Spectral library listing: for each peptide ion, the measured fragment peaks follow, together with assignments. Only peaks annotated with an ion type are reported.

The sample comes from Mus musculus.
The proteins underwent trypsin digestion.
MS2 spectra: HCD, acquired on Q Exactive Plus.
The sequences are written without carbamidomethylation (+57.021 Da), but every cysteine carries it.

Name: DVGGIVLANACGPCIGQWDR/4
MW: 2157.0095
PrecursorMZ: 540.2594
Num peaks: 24
158.092 102 y1-NH3
159.091 174 Imm-W
175.119 497 y1
187.108 999 a2
214.118 100 internal VGG
215.103 184 b2
228.134 260 internal GGI
257.125 82 internal ANA
290.146 107 y2
299.171 103 internal LAN
315.111 115 internal CGP
327.201 151 internal VGGI
329.146 217 b4
414.235 116 a5
442.231 170 b5
476.224 254 y3
516.243 99 y8^2
604.283 180 y4
644.284 97 y5-NH3
661.304 922 y5
774.391 286 y6
934.419 138 y7
1031.469 192 y8
1088.490 351 y9
Posterior probability: 99%

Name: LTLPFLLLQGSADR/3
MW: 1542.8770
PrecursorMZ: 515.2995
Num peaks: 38
120.081 296 Imm-F
158.092 93 y1-NH3
175.118 535 y1
183.149 52 internal LP-CO
187.143 186 a2
197.128 170 b2-H2O
199.180 123 internal LL-CO
211.143 60 internal LP
215.138 132 b2
217.133 283 internal PF-CO
227.174 90 internal LL
242.149 63 internal LQ
245.127 423 internal PF
273.118 75 y2-NH3
290.145 69 y2
308.144 149 y6-H2O^2
310.211 128 b3-H2O
358.211 524 internal LPF
361.181 90 y3
448.214 136 y4
471.295 269 internal LPFL
487.222 57 y5-H2O
488.209 51 y5-NH3
505.234 999 y5
544.346 43 a5
554.331 247 b5-H2O
572.345 105 b5
584.381 161 internal PFLLL
615.280 134 y6-H2O
616.267 351 y6-NH3
633.292 662 y6
667.415 316 b6-H2O
685.430 123 b6
746.376 409 y7
780.500 95 b7-H2O
859.459 193 y8
972.540 133 y9
1119.615 73 y10
Posterior probability: 99%